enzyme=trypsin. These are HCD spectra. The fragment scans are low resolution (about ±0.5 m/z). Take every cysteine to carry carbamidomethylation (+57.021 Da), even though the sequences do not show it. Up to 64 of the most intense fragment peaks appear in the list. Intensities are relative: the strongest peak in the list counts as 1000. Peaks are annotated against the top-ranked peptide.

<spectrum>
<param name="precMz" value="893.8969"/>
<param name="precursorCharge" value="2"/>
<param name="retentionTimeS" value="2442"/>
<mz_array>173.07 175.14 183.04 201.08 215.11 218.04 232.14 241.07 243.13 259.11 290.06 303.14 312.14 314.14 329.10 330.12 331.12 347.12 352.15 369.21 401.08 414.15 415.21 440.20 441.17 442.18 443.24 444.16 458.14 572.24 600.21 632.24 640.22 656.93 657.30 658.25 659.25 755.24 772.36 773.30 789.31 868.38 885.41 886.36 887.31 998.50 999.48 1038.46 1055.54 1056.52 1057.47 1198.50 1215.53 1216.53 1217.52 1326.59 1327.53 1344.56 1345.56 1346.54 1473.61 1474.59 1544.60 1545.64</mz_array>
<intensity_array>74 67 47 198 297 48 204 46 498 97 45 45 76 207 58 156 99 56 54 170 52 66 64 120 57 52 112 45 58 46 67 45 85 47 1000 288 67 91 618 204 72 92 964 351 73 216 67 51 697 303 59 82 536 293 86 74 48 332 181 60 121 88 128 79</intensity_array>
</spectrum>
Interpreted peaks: y1 = 175.14, y2 = 232.14, y3 = 369.21, y4 = 440.20, y5 = 600.21, y6 = 657.30, y7 = 772.36, y8 = 885.41, y9 = 998.50, y10 = 1055.54, y11 = 1215.53, y12 = 1344.56, y13 = 1473.61, y14 = 1544.60, b2 = 243.13, b3 = 314.14, b4 = 443.24, b5 = 572.24, b7 = 789.31, y3-17 = 352.15, y6-17 = 640.22, y7-17 = 755.24, y8-17 = 868.38, y10-17 = 1038.46, y11-17 = 1198.50, y12-18 = 1326.59, a2 or y2-17 = 215.11, b4 13C = 444.16, y6 13C = 658.25, y7 13C = 773.30, y8 13C = 886.36, y9 13C = 999.48, y10 13C = 1056.52, y11 13C = 1216.53, y12 13C = 1345.56, y13 13C = 1474.59, y14 13C = 1545.64
Best match: LEAEECGILDGCAHGR
Posterior probability: 0.99
Other possibilities: -
Formula: C71H115N23O27S2
Theoretical neutral mass: 1785.7774 Da
Intensity explained: 83%
Bonds covered: 14 of 15
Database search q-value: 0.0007
Measured neutral mass: 1785.779 Da
Cleavage: one end was not made by the enzyme
Residues the ladder does not order: L1-E2